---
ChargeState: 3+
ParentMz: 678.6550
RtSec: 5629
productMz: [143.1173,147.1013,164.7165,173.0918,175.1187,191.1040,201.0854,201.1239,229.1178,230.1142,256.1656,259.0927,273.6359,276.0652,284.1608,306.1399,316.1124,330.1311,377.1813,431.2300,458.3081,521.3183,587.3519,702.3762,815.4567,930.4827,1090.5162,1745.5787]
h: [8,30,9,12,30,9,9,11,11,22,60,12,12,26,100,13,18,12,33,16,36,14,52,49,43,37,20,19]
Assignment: EC[Carbamidomethyl]VEEAILC[Carbamidomethyl]DIDEAVIR 0.90
Modifications: carbamidomethylation on C2 and carbamidomethylation on C9 | Chemical formula: C84H140N22O32S2 | Precursor mass error: -0.7 ppm | Bond coverage: 7 of 16 | Organism: Madurella mycetomatis | Order taken from the database: E1-L8, A14-I16
Ion assignments: 175.12 y1, 316.11 int. DEA, 330.13 int. EEA, 458.31 y4, 587.35 y5, 702.38 y6, 815.46 y7, 930.48 y8, 1090.52 y9

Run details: Sample: Madurella mycetomatis. Experimental condition: strain: MM55; material: mycelia; treatment: iron limitation; time: 7 days; medium: iron-deplete yeast nitrogen base with glucose and glutamine, pH 6.5; extract: SDS lysate, FASP tryptic digest. The proteins were cleaved with trypsin. Mass spectrometer Q Exactive, fragmentation HCD.